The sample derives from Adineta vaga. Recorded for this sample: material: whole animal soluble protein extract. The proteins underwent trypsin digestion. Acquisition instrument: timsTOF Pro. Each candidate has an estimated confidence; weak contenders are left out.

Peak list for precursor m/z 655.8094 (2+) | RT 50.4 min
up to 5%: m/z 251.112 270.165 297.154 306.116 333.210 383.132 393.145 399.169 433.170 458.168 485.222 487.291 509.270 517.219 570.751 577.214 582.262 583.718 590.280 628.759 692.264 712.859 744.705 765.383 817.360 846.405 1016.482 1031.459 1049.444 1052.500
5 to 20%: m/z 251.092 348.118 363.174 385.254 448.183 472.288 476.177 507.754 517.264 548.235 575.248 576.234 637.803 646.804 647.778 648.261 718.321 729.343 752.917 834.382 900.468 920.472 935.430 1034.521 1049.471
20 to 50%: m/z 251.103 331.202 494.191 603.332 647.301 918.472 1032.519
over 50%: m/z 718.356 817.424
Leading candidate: DYNTVDMSPLR
ID confidence: 0.80
Lower-ranked matches: DYNTVDMSPIR - 0.15
The I/L forms fit the peaks equally well.
Measured neutral mass: 1309.604 Da
Fragment assignments, taking the likeliest candidate:
251.103 a2
385.254 y3
393.145 b3
472.288 y4
476.177 b4-H2O
494.191 b4
507.754 y9-H2O²⁺
575.248 b5-H2O
576.234 b5-NH3
603.332 y5
646.804 precursor-H2O²⁺
647.301 precursor-NH3²⁺
718.356 y6
817.424 y7
900.468 y8-H2O
918.472 y8
1032.519 y9